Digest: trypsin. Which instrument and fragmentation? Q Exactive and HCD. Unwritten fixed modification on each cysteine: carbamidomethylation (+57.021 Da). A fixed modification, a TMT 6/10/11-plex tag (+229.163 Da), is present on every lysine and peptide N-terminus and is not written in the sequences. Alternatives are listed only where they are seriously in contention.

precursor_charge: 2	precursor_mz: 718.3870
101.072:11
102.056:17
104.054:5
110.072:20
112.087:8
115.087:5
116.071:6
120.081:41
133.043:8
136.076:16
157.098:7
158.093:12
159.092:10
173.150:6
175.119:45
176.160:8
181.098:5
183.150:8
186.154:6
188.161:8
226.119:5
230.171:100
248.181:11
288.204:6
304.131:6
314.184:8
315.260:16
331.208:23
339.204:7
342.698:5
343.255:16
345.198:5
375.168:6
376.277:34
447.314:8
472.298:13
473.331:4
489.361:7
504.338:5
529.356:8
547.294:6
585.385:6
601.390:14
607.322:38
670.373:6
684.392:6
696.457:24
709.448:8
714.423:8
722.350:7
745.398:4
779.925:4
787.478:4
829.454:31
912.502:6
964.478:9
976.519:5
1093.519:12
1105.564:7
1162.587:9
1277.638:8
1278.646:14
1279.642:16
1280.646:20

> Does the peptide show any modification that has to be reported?
No modification to report.

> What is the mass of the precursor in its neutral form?
1434.759 Da [(m/z − 1.00728) × 2].

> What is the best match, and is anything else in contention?
IELEDFEGVR (prob. 0.99)

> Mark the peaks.
m/z 102.06: imm E
m/z 112.09: imm R-NH3
m/z 120.08: imm F
m/z 158.09: y1-NH3
m/z 175.12: y1
m/z 230.17: tag ion
m/z 314.18: y3-NH3
m/z 315.26: a1
m/z 331.21: y3
m/z 343.26: b1
m/z 472.30: b2
m/z 585.39: b3
m/z 607.32: y5
m/z 714.42: b4
m/z 722.35: y6
m/z 829.45: b5
m/z 964.48: y8
m/z 976.52: b6
m/z 1093.52: y9
m/z 1105.56: b7
m/z 1162.59: b8